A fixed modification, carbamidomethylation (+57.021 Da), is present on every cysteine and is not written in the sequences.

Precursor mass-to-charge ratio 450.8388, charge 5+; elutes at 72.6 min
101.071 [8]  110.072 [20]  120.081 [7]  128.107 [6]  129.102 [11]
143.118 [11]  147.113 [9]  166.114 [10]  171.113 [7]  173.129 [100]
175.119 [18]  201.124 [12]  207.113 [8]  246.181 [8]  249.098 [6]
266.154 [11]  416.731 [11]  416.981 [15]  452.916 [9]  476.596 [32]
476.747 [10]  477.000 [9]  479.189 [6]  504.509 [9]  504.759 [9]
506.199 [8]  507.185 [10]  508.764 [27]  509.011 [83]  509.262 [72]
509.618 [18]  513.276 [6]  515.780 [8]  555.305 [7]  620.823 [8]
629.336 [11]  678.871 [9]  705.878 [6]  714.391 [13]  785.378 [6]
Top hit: SLQEEHVAVAQLREEAERR
Estimated probability: 99%
Calculated mass: 2249.1513 Da; Protein: Plectin (PLEC, Q15149); Species: Homo sapiens; Measured neutral mass: 2249.158 Da; Residues whose order the peaks leave open: S1-L2, Q3-E5, A10-E15, A16-E17
Fragment assignments:
  101.07 immonium Q
  110.07 immonium H
  143.12 internal VA-CO
  166.11 y2²⁺
  171.11 internal VA
  173.13 a2
  175.12 y1
  201.12 b2
  266.15 y4²⁺
  452.92 y11³⁺
  476.60 y12³⁺
  509.62 y13³⁺
  555.31 y14³⁺
  620.82 y10-NH3²⁺
  629.34 y10²⁺
  678.87 y11²⁺
  705.88 y12-NH3²⁺
  714.39 y12²⁺

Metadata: The sample was prepared from Homo sapiens. Sample details: method: Q Exactive, LC-MS/MS. Proteolysis was carried out with trypsin. Which fragmentation method? HCD.